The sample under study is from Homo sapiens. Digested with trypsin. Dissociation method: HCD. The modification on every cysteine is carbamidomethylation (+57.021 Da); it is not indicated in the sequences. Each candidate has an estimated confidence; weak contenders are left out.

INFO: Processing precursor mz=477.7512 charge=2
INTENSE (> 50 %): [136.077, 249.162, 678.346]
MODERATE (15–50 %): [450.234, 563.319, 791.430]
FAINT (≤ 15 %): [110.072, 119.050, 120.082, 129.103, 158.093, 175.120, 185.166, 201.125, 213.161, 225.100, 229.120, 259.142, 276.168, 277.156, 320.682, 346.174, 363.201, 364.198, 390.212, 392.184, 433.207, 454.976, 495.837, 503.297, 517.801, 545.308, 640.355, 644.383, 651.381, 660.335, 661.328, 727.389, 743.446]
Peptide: YLN[Deamidated]LSSTR
Match confidence: secure, 99%
Theoretical neutral mass: 953.4818 Da
Precursor mass error: +6.3 ppm
Cleavages seen: 7 of 7
Organism: Homo sapiens
Precursor neutral mass: 953.488 Da
Order not fixed by the main ion series: none
Identified fragments: imm Y (136.077); y1-NH3 (158.093); y1 (175.120); LS internal (201.125); LN[Deamidated] internal (229.120); a2 (249.162); y2 (276.168); b2 (277.156); y3-NH3 (346.174); y3 (363.201); b3 (392.184); y4-NH3 (433.207); y4 (450.234); y5-H2O (545.308); y5 (563.319); y6-H2O (660.335); b6-H2O (661.328); y6 (678.346); y7 (791.430)